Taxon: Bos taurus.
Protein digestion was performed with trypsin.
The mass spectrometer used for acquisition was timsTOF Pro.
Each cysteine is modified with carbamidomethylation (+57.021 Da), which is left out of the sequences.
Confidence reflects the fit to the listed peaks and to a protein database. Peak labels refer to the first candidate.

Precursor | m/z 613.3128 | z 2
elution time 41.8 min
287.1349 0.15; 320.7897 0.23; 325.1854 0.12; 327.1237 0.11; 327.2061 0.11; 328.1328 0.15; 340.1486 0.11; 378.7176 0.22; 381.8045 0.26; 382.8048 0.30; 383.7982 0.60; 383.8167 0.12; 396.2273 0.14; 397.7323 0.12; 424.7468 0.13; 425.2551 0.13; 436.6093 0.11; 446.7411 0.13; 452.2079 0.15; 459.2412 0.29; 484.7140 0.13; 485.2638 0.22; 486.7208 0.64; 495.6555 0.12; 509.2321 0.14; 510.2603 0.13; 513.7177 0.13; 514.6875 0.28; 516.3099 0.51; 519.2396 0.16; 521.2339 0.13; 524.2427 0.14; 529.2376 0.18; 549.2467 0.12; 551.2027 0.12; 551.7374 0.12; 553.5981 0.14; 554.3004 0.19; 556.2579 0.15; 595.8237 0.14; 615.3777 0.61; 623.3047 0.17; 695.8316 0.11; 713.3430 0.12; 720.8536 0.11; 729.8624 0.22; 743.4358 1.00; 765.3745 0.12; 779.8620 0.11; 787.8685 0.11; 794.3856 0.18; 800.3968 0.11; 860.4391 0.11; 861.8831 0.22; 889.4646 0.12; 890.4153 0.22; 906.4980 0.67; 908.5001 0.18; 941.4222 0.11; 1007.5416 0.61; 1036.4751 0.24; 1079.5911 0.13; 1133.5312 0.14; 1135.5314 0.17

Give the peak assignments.
743.4358 (y6); 906.4980 (y7); 615.3777 (y5); 1007.5416 (y8); 516.3099 (y4); 889.4646 (y7-NH3)

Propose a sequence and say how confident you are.
M(+15.99)ATYQVVELR
Estimated confidence: 99%

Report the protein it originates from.
Sad1 and UNC84 domain containing 2 (SUN2, F6PTU3), residues 792 to 801.

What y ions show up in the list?
y4, y5, y6, y7 and y8.

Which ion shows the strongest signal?
The peak at m/z 743.4358 is the ion y6, which here means the last 6 residues (QVVELR), charge 1+.

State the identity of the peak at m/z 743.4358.
At m/z 743.4358: y6, corresponding to the last 6 residues (QVVELR), charge 1+.